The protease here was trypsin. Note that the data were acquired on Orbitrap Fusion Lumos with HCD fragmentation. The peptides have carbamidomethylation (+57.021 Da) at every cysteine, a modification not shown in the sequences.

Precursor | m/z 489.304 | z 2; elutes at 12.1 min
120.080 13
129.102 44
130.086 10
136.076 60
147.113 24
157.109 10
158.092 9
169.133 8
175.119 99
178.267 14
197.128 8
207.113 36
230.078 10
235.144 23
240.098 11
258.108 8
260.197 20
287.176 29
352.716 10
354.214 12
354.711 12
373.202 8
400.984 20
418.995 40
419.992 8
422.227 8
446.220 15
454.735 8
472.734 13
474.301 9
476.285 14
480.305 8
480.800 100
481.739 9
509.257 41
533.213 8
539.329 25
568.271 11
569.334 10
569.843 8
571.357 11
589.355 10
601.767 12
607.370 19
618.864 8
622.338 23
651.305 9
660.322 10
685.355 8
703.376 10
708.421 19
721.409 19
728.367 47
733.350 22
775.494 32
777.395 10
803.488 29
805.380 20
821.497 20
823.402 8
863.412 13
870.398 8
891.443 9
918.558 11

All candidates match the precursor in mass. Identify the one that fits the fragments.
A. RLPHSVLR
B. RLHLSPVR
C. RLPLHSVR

Option B. For the b and y ions, the match counts are 6 for A, 8 for B and 6 for C.

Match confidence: 99%
Assigned peaks: y1-H2O (157.109), y1-NH3 (158.092), y1 (175.119), b6++ (352.716), y3-NH3 (354.214), y6++ (354.711), precursor-H2O++ (480.305), y5 (571.357), b5-H2O (589.355), b5 (607.370), y6 (708.421), a7 (775.494), b7 (803.488), y7 (821.497)
Probable second peptide in the scan: QEVISTSSK (2+), giving y1 (147.113), b2 (258.108), y4 (422.227), y5 (509.257), y6 (622.338), y7 (721.409)